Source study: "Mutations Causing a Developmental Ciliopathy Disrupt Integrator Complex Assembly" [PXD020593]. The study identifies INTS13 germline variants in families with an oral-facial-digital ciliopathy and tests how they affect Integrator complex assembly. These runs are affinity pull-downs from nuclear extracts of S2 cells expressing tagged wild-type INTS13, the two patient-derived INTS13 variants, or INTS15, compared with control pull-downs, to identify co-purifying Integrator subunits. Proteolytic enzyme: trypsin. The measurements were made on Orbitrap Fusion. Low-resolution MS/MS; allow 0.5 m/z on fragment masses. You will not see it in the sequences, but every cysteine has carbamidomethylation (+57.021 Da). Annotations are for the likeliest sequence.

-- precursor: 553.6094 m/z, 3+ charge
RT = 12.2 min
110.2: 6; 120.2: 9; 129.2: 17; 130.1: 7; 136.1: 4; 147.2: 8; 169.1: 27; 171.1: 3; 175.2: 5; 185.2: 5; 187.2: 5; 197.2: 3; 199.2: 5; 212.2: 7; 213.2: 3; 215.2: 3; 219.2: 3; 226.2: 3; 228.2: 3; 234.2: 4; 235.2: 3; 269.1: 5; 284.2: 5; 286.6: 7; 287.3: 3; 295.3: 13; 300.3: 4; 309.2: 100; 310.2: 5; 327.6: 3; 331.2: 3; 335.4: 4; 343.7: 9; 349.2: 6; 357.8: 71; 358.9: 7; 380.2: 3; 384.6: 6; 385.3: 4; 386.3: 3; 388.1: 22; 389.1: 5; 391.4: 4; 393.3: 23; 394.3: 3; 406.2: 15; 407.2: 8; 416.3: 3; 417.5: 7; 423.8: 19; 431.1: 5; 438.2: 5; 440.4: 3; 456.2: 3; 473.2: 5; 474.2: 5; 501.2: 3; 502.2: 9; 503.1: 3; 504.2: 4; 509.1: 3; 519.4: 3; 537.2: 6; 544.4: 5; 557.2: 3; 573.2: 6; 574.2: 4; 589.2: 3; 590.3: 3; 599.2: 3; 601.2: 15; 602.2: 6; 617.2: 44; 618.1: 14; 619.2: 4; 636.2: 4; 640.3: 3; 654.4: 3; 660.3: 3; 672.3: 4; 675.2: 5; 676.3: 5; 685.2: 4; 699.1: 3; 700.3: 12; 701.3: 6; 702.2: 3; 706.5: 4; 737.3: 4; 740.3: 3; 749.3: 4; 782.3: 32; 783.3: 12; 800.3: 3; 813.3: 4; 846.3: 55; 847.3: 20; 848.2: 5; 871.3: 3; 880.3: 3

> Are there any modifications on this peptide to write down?
Yes: oxidation on M11.

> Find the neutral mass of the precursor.
1657.806 Da, the result of (m/z minus 1.00728) times 3.

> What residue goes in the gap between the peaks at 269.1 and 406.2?
Delta = 137.1; match: histidine (H) (residue mass 137.1).

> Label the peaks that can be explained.
m/z 147.2: y1 +K
m/z 416.3: y4 +AVV
m/z 749.3: y7 +GEM(ox)
m/z 846.3: y8 +P
m/z 423.8: y8^2
m/z 269.1: b2 +HM
m/z 406.2: b3 +H
m/z 617.2: b5 +PN
m/z 309.2: b5^2
m/z 357.8: b6^2 +P
m/z 813.3: b7 +V
m/z 129.2: y1-H2O
m/z 388.1: b3-H2O
m/z 389.1: b3-H2O 13C
m/z 618.1: b5 13C
m/z 847.3: y8 13C

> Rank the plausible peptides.
HMHPNPVPGEM(ox)AVVK (confidence 0.99)

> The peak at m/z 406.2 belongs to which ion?
That peak, m/z 406.2, is b3: the first 3 residues (HMH), charge 1+.

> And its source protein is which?
RNA helicase (fs(1)Yb, A0A075BHV8, Drosophila melanogaster), residues 881 to 895 (not unique: other genes encoding it, 1).